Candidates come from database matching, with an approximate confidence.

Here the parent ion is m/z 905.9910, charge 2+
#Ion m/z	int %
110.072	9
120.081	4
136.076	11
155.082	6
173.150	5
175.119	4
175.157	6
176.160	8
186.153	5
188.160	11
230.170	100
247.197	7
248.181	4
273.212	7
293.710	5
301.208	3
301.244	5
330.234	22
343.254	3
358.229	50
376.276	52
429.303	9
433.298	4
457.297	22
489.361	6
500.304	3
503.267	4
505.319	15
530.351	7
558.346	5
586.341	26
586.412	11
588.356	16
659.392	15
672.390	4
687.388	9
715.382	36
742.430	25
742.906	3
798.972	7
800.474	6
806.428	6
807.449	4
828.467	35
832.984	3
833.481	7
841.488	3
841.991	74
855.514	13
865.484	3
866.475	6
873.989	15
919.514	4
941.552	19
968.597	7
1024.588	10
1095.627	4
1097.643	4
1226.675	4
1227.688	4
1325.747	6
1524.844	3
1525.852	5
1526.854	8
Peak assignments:
- tag ion, 230.170
- a1, 330.234
- b1, 358.229
- y1, 376.276
- a2, 429.303
- b2, 457.297
- y2, 505.319
- a3, 558.346
- b3, 586.341
- y3-CH4SO, 588.356
- y4-CH4SO, 659.392
- a4, 687.388
- b4, 715.382
- a5, 800.474
- y5-CH4SO, 806.428
- b5, 828.467
- precursor-CH4SO++, 873.989
- y6-CH4SO, 919.514
- b6, 941.552
- b7-CH4SO, 1024.588
- b8-CH4SO, 1095.627
Peptide call: [TMT6plex]-QVEELLM[Oxidation]AM[Oxidation]EK[TMT6plex]
ID confidence: 99%
Alternative assignments: none found
Mods: a TMT 6/10/11-plex tag on the N-terminus, oxidation on M7, oxidation on M9 and a TMT 6/10/11-plex tag on K11
Cleavages seen: 8 of 10

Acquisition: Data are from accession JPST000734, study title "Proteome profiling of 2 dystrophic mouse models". Source organism: Mus musculus. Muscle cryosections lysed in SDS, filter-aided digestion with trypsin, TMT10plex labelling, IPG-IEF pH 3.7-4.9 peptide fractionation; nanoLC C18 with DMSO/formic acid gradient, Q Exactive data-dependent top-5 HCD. Conditions of this sample: strain: C57BL/6 background; material: tibialis anterior muscle; health: mixed: healthy and Duchenne muscular dystrophy models; time: 16 weeks of age; multiplexed genotypes: wild type, mdx, mdx52 (3 mice each); fraction: IEF fraction 36. The enzyme used for digestion was trypsin. Instrument = Q Exactive; fragmentation = HCD.